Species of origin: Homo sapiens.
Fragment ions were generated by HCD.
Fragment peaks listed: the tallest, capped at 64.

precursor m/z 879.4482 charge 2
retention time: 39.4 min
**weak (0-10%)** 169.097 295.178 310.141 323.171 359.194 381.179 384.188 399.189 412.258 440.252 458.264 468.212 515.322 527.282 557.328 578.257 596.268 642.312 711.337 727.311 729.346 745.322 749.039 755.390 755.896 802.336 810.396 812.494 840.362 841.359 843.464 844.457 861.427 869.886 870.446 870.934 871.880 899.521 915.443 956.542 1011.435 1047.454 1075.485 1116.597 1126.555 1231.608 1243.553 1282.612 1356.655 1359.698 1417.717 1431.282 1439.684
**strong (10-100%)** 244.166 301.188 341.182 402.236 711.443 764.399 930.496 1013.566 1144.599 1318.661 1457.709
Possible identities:
- ETPASQMGGSTPVLTPGK (90%)
Calculated mass: 1756.8665 Da
Mass error: +8.7 ppm
Intensity explained: 69%
Cleavages seen: 11 of 17
Organism: Homo sapiens
Neutral mass: 1756.882 Da
Interpreted peaks: internal PA 169.097, y3 301.188, b3-H2O 310.141, b4-H2O 381.179, internal PASQ 384.188, b4 399.189, y4 402.236, b5-H2O 468.212, y5 515.322, b6-H2O 596.268, y7 711.443, b7-H2O 727.311, b7 745.322, y16-H2O 2+ 755.390, y16-H2O 2+ M+1 755.896, y16 2+ 764.399, b8 802.336, y8 812.494, b9-H2O 841.359, prec-H2O 2+ 870.446, prec-NH3 2+ 870.934, y9 899.521, y10 956.542, y11 1013.566, b11 1047.454, y12 1144.599, b13 1243.553, b14 1356.655, y14 1359.698, b15-H2O 1439.684, b15 1457.709